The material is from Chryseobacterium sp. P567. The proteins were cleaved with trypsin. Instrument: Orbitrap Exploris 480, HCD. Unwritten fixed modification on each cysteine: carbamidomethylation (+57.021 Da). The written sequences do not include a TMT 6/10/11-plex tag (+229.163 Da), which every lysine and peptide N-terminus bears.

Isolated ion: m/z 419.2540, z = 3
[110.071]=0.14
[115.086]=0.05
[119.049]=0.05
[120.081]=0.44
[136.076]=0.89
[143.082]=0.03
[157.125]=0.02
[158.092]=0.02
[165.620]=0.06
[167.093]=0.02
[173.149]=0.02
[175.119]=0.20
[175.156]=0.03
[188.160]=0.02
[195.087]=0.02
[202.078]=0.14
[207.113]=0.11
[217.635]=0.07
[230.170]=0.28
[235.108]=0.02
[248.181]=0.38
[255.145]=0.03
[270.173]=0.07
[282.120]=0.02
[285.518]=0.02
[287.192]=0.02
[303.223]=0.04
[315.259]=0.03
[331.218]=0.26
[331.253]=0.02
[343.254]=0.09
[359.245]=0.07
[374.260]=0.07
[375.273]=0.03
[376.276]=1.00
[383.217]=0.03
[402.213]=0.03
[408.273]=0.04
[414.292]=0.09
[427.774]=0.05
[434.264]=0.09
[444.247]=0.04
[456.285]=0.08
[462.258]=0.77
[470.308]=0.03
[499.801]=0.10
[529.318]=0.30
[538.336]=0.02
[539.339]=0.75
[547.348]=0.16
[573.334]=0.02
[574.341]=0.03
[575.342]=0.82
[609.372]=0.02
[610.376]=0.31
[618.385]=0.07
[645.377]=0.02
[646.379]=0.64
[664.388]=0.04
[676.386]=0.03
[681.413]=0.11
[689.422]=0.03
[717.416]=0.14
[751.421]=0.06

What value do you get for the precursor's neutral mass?
1254.740 Da; that is (m/z − 1.00728) times 3.

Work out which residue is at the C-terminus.
Lysine (K).

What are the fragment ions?
376.276 = y1 | 539.339 = y2 | 270.173 = y2^2+ | 610.376 = y3 | 681.413 = y4 | 331.218 = b1 | 462.258 = b2 | 575.342 = b3 | 646.379 = b4 | 717.416 = b5 | 359.245 = y1-NH3 | 664.388 = y4-NH3 | 444.247 = b2-H2O | 303.223 = a1 | 434.264 = a2 | 547.348 = a3 | 618.385 = a4 | 689.422 = a5 | 115.086 = AA-CO internal | 143.082 = AA internal | 207.113 = AY-CO internal | 235.108 = AY internal | 136.076 = imm(Y) | 230.170 = intact tag

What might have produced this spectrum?
TMLAAYK, probability 0.99